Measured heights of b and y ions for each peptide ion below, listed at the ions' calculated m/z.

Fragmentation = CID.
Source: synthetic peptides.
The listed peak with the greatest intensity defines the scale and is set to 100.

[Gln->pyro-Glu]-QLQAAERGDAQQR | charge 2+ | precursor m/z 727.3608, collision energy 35
(225.123,2) (b(2)) / (303.178,2) (y(2)) / (353.182,26) (b(3)) / (415.715,17) (y(7)^2) / (424.219,14) (b(4)) / (431.236,2) (y(3)) / (495.256,4) (b(5)) / (502.273,89) (y(4)) / (512.246,2) (b(10)^2) / (515.755,2) (y(9)^2)
(551.273,3) (y(10)^2) / (615.303,1) (y(11)^2) / (617.300,4) (y(5)) / (640.305,1) (b(12)^2) / (674.322,18) (y(6)) / (780.400,8) (b(7)) / (837.421,2) (b(8)) / (952.448,100) (b(9)) / (1023.485,7) (b(10)) / (1151.544,11) (b(11))
(1279.603,9) (b(12))

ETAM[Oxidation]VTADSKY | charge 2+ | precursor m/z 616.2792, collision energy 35
(182.081,9) (y(1)) / (231.098,1) (b(2)) / (310.176,12) (y(2)) / (397.208,28) (y(3)) / (449.170,3) (b(4)) / (465.715,8) (y(8)^2) / (501.234,8) (y(9)^2) / (512.235,38) (y(4)) / (525.742,11) (b(10)^2) / (548.238,10) (b(5))
(551.758,2) (y(10)^2) / (583.272,39) (y(5)) / (649.286,5) (b(6)) / (684.320,100) (y(6)) / (720.323,4) (b(7)) / (783.388,30) (y(7)) / (835.350,10) (b(8)) / (922.382,7) (b(9)) / (930.424,7) (y(8)) / (1001.461,9) (y(9))
(1050.477,8) (b(10))

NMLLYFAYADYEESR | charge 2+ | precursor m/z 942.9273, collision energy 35
(359.175,20) (b(3)) / (391.194,8) (y(3)) / (472.259,15) (b(4)) / (520.236,12) (y(4)) / (635.322,16) (b(5)) / (683.299,20) (y(5)) / (782.391,21) (b(6)) / (798.326,62) (y(6)) / (820.386,7) (y(13)^2) / (853.428,28) (b(7))
(869.364,75) (y(7)) / (885.906,3) (y(14)^2) / (1016.491,30) (b(8)) / (1032.427,100) (y(8)) / (1087.528,28) (b(9)) / (1103.464,66) (y(9)) / (1202.555,14) (b(10)) / (1250.532,76) (y(10)) / (1365.618,13) (b(11)) / (1413.596,66) (y(11))
(1494.661,12) (b(12)) / (1526.680,25) (y(12)) / (1623.704,10) (b(13)) / (1639.764,6) (y(13)) / (1710.736,3) (b(14))

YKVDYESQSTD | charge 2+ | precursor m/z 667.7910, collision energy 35
(235.092,12) (y(2)) / (292.166,26) (b(2)) / (322.124,12) (y(3)) / (391.234,17) (b(3)) / (399.687,1) (b(6)^2) / (443.203,3) (b(7)^2) / (450.183,11) (y(4)) / (506.261,46) (b(4)) / (507.232,20) (b(8)^2) / (537.215,75) (y(5))
(550.748,6) (b(9)^2) / (586.259,53) (y(10)^2) / (601.272,34) (b(10)^2) / (798.367,100) (b(6)) / (829.321,31) (y(7)) / (885.399,29) (b(7)) / (944.348,11) (y(8)) / (1013.457,62) (b(8)) / (1043.416,35) (y(9)) / (1100.490,39) (b(9))
(1171.511,6) (y(10)) / (1201.537,4) (b(10))

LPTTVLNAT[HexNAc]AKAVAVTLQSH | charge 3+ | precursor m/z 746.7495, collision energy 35
(243.109,16) (y(2)) / (312.192,4) (b(3)) / (342.687,2) (y(6)^2) / (371.167,18) (y(3)) / (378.206,8) (y(7)^2) / (413.239,7) (b(4)) / (427.740,6) (y(8)^2) / (463.259,7) (y(9)^2) / (484.251,42) (y(4)) / (512.308,26) (b(5))
(527.306,14) (y(10)^2) / (562.825,8) (y(11)^2) / (585.299,100) (y(5)) / (625.392,29) (b(6)) / (657.369,15) (b(11)^2) / (684.367,60) (y(6)) / (692.888,10) (b(12)^2) / (714.888,41) (y(12)^2) / (739.435,3) (b(7)) / (750.407,1) (y(13)^2)
(755.405,76) (y(7)) / (777.940,3) (b(14)^2) / (807.428,13) (y(14)^2) / (810.472,5) (b(8)) / (827.475,13) (b(15)^2) / (854.473,20) (y(8)) / (863.970,83) (y(15)^2) / (877.999,9) (b(16)^2) / (913.505,80) (y(16)^2) / (925.510,22) (y(9))
(934.541,15) (b(17)^2) / (964.028,34) (y(17)^2) / (998.570,5) (b(18)^2) / (1014.552,38) (y(18)^2) / (1053.605,3) (y(10)) / (1063.079,11) (y(19)^2) / (1114.599,2) (b(9)) / (1124.642,4) (y(11)) / (1185.636,4) (b(10))